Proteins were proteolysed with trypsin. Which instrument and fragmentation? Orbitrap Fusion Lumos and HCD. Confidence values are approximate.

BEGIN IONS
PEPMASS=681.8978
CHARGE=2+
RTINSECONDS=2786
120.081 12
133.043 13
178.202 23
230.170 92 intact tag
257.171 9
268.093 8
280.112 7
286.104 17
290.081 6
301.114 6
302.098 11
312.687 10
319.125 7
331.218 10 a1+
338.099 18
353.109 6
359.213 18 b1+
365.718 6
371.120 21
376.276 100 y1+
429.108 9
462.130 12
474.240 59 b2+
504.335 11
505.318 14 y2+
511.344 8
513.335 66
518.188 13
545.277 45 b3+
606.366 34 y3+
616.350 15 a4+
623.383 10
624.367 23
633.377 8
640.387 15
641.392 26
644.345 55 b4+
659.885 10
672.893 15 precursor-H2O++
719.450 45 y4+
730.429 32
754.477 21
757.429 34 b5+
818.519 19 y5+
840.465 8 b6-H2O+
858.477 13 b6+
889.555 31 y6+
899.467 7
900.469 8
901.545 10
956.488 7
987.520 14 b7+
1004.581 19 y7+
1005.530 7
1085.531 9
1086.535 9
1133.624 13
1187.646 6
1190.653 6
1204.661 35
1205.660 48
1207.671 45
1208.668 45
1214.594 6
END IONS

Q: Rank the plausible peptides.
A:
#1 (+229.16)-EDAVLTEK(+229.16) (99%)

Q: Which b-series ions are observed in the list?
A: b1, b2, b3, b4, b5, b6 and b7.

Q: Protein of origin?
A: Sulfhydryl oxidase 1 (Qsox1, Q8BND5), residues 383 to 390.

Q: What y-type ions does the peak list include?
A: y1, y2, y3, y4, y5, y6 and y7.